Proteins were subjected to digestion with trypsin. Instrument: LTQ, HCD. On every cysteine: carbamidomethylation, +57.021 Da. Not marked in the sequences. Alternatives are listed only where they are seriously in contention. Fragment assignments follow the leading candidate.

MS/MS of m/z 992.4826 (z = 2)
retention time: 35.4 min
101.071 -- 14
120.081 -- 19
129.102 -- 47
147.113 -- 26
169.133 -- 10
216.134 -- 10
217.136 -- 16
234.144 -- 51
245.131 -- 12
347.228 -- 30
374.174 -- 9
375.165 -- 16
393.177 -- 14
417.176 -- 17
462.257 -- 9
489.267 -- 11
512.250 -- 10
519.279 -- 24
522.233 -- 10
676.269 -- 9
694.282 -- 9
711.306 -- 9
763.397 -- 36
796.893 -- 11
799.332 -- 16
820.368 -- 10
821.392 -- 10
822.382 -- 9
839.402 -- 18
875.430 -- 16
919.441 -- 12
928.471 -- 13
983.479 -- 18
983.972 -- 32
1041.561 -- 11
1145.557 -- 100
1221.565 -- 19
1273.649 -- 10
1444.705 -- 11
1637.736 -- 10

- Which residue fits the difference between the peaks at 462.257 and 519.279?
  Peak-to-peak difference 57.022; matches glycine (G), residue mass 57.021.

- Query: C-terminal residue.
  Lysine (K).

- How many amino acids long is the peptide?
  Its length is 20 residues.

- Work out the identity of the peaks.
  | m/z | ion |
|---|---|
| 1145.557 | y_12 |
| 234.144 | y_2 |
| 129.102 | y_1-H2O |
| 763.397 | y_7 |
| 983.972 | precursor-NH3^2+ |
| 347.228 | y_3 |
| 147.113 | y_1 |
| 519.279 | y_5 |
| 1221.565 | b_13 |
| 120.081 | imm F |
| 983.479 | precursor-H2O^2+ |
| 839.402 | b_8 |
| 417.176 | PFGD internal |
| 375.165 | b_4-H2O |
| 875.430 | y_18^2+ |
| 393.177 | b_4 |
| 1444.705 | y_15 |
| 522.233 | b_5-H2O |
| 216.134 | y_2-H2O |
| 1273.649 | y_13 |
| 821.392 | b_8-H2O |
| 1637.736 | b_17 |
| 462.257 | y_4 |
| 822.382 | b_8-NH3 |
| 694.282 | b_7-NH3 |
| 711.306 | b_7 |

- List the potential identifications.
  FSGTFGNKPGGGNPFGDISK, almost certain, 99%

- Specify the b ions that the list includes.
  b4, b7, b8, b13 and b17.